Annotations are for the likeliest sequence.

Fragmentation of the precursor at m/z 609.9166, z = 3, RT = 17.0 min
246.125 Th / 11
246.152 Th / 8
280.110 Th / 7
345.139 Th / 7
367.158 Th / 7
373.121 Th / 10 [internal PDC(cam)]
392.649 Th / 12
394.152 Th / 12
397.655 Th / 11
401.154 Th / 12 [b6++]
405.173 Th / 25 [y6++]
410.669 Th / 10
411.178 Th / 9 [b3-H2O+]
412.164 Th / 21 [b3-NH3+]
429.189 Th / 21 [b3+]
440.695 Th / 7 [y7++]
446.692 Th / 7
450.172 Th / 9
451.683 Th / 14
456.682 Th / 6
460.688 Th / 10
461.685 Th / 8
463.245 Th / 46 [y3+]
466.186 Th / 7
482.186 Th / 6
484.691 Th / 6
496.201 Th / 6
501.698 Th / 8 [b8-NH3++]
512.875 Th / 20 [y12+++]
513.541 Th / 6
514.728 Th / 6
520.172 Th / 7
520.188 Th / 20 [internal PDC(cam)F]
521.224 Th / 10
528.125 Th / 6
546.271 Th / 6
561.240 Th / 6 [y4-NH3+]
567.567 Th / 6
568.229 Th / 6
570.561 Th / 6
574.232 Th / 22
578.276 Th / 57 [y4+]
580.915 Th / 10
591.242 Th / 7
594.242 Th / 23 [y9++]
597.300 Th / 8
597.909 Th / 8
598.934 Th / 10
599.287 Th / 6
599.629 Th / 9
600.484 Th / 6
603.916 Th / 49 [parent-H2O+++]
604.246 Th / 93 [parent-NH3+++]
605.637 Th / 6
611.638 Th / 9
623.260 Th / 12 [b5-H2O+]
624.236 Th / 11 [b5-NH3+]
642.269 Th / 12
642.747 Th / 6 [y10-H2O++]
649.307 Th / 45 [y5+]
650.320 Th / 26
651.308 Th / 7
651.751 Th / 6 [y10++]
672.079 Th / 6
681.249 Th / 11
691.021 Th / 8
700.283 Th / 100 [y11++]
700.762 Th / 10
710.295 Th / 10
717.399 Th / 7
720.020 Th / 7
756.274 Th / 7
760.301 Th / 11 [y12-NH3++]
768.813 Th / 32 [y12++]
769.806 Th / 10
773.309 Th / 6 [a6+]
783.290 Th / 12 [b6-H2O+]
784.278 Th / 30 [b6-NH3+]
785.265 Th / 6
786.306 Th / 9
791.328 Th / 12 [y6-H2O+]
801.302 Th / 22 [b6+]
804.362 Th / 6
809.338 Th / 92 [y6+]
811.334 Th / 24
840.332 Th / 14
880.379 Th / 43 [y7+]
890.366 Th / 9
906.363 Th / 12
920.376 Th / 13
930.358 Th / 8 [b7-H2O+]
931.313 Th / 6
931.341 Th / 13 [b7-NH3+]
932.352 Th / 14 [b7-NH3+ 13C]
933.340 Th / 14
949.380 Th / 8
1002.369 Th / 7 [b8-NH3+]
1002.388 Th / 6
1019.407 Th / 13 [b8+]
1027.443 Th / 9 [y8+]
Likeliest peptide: QYHPDC(cam)FAC(cam)ADC(cam)RK (prob. 0.99)
Monoisotopic mass: 1826.7287 Da
Precursor mass error: -0.4 ppm
Cleavages seen: 10 of 13
Precursor neutral mass: 1826.728 Da
Residues the ladder does not order: Q1-Y2, C12-K14

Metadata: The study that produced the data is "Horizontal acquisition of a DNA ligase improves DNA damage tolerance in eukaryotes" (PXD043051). In terms of species, the sample is from Adineta vaga. Sample conditions: material: whole animal soluble protein extract. Cleaved with trypsin. The data come from timsTOF Pro.